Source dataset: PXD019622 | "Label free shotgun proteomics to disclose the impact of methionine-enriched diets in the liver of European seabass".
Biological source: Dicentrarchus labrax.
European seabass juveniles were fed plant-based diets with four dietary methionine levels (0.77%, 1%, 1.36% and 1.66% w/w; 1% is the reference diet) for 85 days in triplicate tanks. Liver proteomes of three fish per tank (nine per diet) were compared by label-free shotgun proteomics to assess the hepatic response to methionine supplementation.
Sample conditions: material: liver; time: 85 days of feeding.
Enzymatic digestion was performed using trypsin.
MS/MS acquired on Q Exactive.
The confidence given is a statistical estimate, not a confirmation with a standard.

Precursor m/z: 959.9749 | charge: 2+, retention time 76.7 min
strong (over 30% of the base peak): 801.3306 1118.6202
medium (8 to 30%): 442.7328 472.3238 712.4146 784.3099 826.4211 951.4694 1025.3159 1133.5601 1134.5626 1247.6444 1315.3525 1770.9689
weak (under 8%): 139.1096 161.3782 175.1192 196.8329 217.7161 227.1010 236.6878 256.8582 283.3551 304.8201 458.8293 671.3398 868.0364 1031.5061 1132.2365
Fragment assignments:
mz,ion
175.1192,y1
472.3238,y4
1118.6202,y10
801.3306,b7
784.3099,b7-NH3
951.4694,precursor-NH3 2+
Top hit: RPSANC[Carbamidomethyl]DPYGVTEALIR (toss-up)
Observed mass: 1917.935 Da